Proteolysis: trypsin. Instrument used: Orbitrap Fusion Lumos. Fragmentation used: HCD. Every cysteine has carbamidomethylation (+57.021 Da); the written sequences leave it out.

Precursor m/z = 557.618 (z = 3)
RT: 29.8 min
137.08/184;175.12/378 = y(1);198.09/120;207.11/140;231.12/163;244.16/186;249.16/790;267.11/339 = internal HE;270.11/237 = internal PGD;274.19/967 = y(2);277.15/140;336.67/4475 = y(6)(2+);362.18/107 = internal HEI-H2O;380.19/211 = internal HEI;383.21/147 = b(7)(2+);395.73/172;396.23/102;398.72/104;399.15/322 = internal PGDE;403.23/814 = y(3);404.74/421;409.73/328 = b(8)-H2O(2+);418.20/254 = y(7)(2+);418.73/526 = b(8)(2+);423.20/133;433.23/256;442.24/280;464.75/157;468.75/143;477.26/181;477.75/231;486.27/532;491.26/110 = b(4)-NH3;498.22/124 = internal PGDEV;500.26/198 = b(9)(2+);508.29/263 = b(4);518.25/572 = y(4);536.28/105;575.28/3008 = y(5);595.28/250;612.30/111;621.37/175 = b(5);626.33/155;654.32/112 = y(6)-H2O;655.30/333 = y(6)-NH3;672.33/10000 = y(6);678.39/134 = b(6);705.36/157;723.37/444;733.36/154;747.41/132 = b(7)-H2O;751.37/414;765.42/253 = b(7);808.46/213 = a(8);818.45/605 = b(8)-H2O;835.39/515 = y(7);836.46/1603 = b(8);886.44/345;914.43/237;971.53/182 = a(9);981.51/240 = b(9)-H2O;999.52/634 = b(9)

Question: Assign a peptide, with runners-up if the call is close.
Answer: IKHEIGSAYPGDEVR
Reliability: 99%

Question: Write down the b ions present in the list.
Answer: b4, b5, b6, b7, b8 and b9.

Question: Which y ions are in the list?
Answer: y1, y2, y3, y4, y5, y6 and y7.